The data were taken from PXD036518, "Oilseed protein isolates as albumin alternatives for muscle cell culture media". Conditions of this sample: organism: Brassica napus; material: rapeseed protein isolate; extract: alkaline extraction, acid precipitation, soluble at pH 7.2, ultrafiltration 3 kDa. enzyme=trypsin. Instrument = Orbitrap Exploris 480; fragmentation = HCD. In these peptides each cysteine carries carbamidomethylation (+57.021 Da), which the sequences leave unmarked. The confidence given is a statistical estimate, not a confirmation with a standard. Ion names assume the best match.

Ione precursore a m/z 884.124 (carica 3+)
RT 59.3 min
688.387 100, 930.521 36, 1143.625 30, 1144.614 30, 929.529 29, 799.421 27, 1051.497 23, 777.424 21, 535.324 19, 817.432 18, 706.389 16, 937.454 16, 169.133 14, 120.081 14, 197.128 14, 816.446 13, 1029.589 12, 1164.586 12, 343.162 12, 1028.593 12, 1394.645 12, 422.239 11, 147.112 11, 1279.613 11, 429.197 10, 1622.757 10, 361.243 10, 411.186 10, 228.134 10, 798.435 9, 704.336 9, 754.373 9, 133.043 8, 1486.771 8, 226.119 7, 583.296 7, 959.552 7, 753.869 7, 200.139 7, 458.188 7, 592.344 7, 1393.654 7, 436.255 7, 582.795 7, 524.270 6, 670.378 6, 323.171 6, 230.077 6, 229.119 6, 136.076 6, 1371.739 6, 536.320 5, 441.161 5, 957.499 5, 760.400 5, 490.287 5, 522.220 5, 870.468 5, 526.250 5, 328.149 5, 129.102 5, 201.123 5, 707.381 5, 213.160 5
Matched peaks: y1-H2O 129.102, C(cam) immonium 133.043, Y immonium 136.076, y1 147.112, y13(2+) 754.373, b7 760.400, y7 777.424, b10 1143.625, y11 1279.613, b12 1371.739, y12 1394.645
Sequence: AANYLNIK[Formyl]NLLDLTCQTVADMIK 0.35